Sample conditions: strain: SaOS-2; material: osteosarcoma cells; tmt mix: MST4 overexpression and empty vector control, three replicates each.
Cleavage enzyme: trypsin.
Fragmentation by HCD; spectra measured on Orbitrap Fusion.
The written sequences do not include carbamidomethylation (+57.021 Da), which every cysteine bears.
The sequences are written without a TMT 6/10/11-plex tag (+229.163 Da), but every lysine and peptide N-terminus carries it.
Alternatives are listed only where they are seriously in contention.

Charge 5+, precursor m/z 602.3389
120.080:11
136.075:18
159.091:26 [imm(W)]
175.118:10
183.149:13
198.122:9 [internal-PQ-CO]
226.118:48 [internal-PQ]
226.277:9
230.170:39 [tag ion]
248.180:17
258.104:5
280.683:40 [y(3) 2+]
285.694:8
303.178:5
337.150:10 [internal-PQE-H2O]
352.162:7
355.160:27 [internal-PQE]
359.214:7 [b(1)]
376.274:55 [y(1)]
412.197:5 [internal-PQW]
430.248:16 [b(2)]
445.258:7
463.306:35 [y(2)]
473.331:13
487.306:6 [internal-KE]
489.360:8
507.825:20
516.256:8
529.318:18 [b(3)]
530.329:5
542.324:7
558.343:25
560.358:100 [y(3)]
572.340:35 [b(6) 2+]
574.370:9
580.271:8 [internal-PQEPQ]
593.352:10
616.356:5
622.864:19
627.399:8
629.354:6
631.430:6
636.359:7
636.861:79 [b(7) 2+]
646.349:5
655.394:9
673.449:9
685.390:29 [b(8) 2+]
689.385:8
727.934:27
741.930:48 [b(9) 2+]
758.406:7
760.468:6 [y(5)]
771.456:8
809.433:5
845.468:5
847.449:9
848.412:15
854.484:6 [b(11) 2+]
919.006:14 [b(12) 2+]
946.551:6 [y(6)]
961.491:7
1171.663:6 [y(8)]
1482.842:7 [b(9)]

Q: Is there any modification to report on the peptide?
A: No reportable modification.

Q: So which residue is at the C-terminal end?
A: It is lysine (K).

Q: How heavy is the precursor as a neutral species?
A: 3006.658 Da, the result of (m/z minus 1.00728) times 5.

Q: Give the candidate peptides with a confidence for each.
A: EAVQKEEPIPQEPQWSLPSK
Conf.: 0.99

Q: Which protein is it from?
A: MAP7 domain-containing protein 1 (MAP7D1, Q3KQU3), residues 759 to 778.

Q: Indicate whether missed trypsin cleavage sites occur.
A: The number of missed sites is 1: after K5.

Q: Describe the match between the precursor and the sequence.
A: The mass error is -1.8 ppm, as the calculated m/z is 602.3400.

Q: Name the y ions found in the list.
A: y1, y2, y3, y5, y6 and y8.